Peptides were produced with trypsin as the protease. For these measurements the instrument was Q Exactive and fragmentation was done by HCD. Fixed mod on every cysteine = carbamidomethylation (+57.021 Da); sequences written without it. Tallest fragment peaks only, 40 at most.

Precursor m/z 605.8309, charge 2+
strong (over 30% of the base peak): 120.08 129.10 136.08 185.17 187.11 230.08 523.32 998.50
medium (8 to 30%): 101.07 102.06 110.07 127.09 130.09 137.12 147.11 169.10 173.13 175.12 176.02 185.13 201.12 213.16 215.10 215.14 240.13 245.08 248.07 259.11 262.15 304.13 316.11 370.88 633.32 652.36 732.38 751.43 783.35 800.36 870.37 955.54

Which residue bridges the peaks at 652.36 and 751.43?
Taking the difference yields 99.07, in agreement with valine (V), residue mass 99.07.

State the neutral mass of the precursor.
Using (m/z − 1.00728) × 2, the mass is 1209.647 Da.

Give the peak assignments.
185.13: y1; 523.32: y5; 652.36: y6; 751.43: y7; 998.50: y9; 213.16: b2; 185.17: a2; 102.06: imm E

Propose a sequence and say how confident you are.
* LVSCVEPAGLR[Label:13C(6)15N(4)]	99%

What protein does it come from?
Serine/threonine-protein phosphatase 6 regulatory subunit 2 (PPP6R2, O75170, Homo sapiens), residues 169 to 179.